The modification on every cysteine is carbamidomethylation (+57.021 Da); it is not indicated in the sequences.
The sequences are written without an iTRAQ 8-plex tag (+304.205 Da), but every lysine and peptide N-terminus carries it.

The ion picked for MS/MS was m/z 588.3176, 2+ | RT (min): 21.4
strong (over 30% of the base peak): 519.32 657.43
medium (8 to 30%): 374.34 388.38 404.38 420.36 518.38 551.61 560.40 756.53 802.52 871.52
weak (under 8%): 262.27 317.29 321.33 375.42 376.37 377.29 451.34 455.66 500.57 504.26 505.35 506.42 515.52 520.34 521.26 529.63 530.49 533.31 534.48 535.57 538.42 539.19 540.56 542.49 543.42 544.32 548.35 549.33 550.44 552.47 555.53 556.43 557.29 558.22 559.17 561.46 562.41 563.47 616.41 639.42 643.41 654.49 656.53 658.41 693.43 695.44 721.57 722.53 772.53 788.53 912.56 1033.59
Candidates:
1) VDPGDNVR (confidence 90%)
Modifications: only the fixed ones
Monoisotopic mass: 1174.6249 Da
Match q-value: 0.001
Precursor neutral mass: 1174.621 Da
Stretches of unproven order: G4-D5, N6-R8
Peaks accounted for:
* 388.38 = y3 +NVR
* 560.40 = y5 +GD
* 657.43 = y6 +P
* 772.53 = y7 +D
* 404.38 = b1 +V
* 519.32 = b2 +D
* 616.41 = b3 +P
* 788.53 = b5 +GD
* 639.42 = y6-H2O
* 376.37 = a1
* 520.34 = b2 iso1
* 561.46 = y5 iso1
* 658.41 = y6 iso1

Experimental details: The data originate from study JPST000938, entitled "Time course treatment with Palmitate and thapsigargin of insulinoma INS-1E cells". The origin of the sample is Rattus rattus. Experimental condition: material: INS-1E insulinoma cells; strain: INS-1E. Enzyme: trypsin. Fragment spectra were generated by CID and measured on LTQ Orbitrap Velos. Fragments were measured at unit resolution, so match them within 0.5 m/z.